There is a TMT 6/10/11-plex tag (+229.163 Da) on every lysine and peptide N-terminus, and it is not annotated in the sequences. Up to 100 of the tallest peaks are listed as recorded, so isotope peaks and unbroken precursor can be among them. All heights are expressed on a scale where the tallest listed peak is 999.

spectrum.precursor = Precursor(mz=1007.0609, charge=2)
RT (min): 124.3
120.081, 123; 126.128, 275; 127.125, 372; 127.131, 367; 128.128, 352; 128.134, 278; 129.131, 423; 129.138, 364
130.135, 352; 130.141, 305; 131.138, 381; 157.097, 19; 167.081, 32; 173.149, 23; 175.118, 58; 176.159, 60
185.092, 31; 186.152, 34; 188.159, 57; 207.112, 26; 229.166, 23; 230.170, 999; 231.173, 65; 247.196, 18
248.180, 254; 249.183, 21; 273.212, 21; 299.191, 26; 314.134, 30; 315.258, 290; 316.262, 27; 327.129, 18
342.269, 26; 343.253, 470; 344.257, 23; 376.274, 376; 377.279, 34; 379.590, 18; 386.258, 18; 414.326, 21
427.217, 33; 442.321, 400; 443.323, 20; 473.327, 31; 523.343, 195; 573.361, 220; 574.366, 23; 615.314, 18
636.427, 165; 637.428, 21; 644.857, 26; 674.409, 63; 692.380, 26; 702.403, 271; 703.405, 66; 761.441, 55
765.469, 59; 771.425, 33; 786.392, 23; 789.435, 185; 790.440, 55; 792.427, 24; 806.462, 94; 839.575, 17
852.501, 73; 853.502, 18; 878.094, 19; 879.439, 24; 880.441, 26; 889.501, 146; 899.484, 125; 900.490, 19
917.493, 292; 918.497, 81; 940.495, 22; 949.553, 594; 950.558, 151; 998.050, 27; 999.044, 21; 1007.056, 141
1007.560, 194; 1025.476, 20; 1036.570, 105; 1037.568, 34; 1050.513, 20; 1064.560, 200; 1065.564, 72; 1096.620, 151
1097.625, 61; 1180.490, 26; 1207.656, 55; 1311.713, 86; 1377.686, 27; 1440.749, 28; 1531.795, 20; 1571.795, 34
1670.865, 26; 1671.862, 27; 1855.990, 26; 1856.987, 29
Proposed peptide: IVMESQFPSELFK
Est. probability: 0.99
PTMs: only the fixed ones | Chemical formula: C88[13C]8H151N17[15N]2O25S | Precursor error: +0.7 ppm | Intensity explained: 90% | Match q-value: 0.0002 | Source protein: Putative GPI-anchor transamidase (PIG-K, Q8T4E1) | Order taken from the database: none
Peak identities:
120.08 imm. F
126.13 tag reporter
127.13 tag reporter
127.13 tag reporter
128.13 tag reporter
128.13 tag reporter
129.13 tag reporter
129.14 tag reporter
130.14 tag reporter
130.14 tag reporter
131.14 tag reporter
157.10 int(PS-CO)
167.08 int(PS-H2O)
185.09 int(PS)
230.17 tag ion
231.17 tag ion 13C
314.13 int(PSE)
315.26 a1
316.26 a1 13C
343.25 b1
344.26 b1 13C
376.27 y1
377.28 y1 13C
414.33 a2
427.22 int(PSEL)
442.32 b2
443.32 b2 13C
523.34 y2
573.36 b3
574.37 b3 13C
636.43 y3
637.43 y3 13C
674.41 a4
702.40 b4
703.41 b4 13C
761.44 a5
765.47 y4
771.43 b5-H2O
786.39 y11^2
789.44 b5
790.44 b5 13C
852.50 y5
853.50 y5 13C
889.50 a6
899.48 b6-H2O
900.49 b6-H2O 13C
917.49 b6
918.50 b6 13C
949.55 y6
950.56 y6 13C
998.05 p-H2O^2
1007.06 p^2
1007.56 p^2 13C
1036.57 a7
1037.57 a7 13C
1064.56 b7
1065.56 b7 13C
1096.62 y7
1097.63 y7 13C
1207.66 y8-NH3
1311.71 y9
1377.69 b10
1440.75 y10
1571.80 y11
1670.87 y12
1671.86 y12 13C

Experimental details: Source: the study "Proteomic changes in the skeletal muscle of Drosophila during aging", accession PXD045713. Source organism: Drosophila melanogaster. The sample: run type: fraction series; strain: w1118; material: thorax (skeletal muscle), male; mixed conditions: age 1 week and 8 weeks; fraction: 2. Digestion protease: trypsin. Note that the data were acquired on Orbitrap Fusion with HCD fragmentation.